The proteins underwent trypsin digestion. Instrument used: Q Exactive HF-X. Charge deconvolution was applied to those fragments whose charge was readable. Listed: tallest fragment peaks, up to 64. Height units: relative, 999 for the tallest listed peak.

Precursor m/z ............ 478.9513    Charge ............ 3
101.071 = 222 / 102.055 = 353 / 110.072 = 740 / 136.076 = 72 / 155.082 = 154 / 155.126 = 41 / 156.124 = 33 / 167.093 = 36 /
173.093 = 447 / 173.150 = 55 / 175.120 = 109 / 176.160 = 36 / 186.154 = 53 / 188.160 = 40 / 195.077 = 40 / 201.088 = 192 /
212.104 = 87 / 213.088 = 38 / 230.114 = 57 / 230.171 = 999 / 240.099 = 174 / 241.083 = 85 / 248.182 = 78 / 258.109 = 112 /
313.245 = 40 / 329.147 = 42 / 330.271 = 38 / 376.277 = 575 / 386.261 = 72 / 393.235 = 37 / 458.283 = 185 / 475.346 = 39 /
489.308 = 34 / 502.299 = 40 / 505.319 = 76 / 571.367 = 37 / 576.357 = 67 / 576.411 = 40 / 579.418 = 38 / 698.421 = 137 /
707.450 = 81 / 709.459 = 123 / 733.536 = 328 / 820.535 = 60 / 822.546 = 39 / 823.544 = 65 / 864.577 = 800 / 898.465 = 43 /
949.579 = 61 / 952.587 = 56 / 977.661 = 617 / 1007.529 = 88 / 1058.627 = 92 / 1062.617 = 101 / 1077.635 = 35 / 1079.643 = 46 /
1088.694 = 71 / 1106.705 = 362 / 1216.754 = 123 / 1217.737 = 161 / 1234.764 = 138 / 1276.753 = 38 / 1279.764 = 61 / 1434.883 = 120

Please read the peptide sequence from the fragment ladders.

The neutral mass calculated from the precursor m/z 478.9513 and charge 3+ is 1433.832 Da.

From a start of water plus a proton (19.018), the y ions read from the C-terminal end:
y1 376.277: +357.259 = K(+229.16)
y2 733.536: +357.259 = K(+229.16)
y3 864.577: +131.041 = M
y4 977.661: +113.084 = L/I
y5 1106.705: +129.044 = E
y6 1234.764: +128.059 = Q
Final y -> MH+: 200.08 = possibly A + E

b series, N-terminal residue first, counted from a proton (1.007):
b2 201.088: +200.081 = possibly A + E
b3 329.147: +128.059 = Q

What the steps support is {200.081}QELMK(+229.16)K(+229.16); they leave the rest open. Each L may be isoleucine.

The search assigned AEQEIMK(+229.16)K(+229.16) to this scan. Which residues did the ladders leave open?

AE accounts for the 200.081 gap (calc. 200.080).
The whole peptide comes to 1433.832 Da, against 1433.832 measured.

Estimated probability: 99%
Matched peaks:
y1 +K(+229.16) 376.28
y2 +K(+229.16) 733.54
y3 +M 864.58
y4 +I 977.66
y5 +E 1106.71
y6 +Q 1234.76
b2 +AE 201.09
b3 +Q 329.15
y5-18 1088.69
y6-18 1216.75
y6-17 1217.74
a2 173.09
int EQ-28 230.11
int EQ-18 240.10
int EQ 258.11
int MK(+229.16) 489.31
Imm-Q 101.07
Imm-E 102.06
whole tag 230.17